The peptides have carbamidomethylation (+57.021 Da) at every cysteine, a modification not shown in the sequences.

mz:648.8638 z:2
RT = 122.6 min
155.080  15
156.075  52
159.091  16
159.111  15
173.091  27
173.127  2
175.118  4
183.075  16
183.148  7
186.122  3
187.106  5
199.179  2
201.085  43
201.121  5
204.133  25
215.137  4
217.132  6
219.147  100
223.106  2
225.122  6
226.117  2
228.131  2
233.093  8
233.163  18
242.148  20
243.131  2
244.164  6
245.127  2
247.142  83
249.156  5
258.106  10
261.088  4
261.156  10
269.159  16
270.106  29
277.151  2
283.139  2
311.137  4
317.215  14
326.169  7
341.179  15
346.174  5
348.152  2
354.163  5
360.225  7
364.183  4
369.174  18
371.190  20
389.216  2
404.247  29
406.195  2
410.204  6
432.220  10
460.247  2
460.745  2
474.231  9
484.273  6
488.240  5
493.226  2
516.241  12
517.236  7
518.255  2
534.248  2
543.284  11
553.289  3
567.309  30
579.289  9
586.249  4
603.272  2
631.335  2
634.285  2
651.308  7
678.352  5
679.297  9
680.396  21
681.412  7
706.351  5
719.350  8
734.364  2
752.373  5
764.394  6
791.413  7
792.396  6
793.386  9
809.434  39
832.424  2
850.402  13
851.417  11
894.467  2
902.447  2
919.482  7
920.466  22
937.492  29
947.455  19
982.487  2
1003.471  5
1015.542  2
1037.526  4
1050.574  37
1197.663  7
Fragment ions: 204.133 = y2 +GK; 317.215 = y3 +L; 404.247 = y4 +S; 567.309 = y5 +Y; 680.396 = y6 +I; 809.434 = y7 +E; 937.492 = y8 +Q; 1050.574 = y9 +L; 247.142 = b2 +VF; 360.225 = b3 +L; 186.122 = y2-H2O; 187.106 = y2-NH3; 919.482 = y8-H2O; 920.466 = y8-NH3; 460.247 = y8-H2O(2+); 219.147 = a2; 173.127 = internal-SL-CO; 201.121 = internal-SL; 215.137 = internal-EI-CO; 225.122 = internal-EI-H2O; 233.163 = internal-FL-CO; 242.148 = internal-LQ; 243.131 = internal-EI; 249.156 = internal-IY-CO; 258.106 = internal-QE; 261.156 = internal-FL; 277.151 = internal-IY; 346.174 = internal-IYS-H2O; 364.183 = internal-IYS; 371.190 = internal-LQE; 389.216 = internal-FLQ; 406.195 = internal-EIY; 484.273 = internal-LQEI; 493.226 = internal-EIYS; 518.255 = internal-FLQE; 534.248 = internal-QEIY; 460.745 = y8-H2O(2+)+i
Sequence: VFLQEIYSLGK
Probability: 0.99
Mods: none | Formula: C62H97N13O17 | Calculated monoisotopic mass: 1295.7125 Da | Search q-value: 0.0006 | Order taken from the database: V1-F2, G10-K11

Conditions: The protease here was trypsin. Spectra from Q Exactive.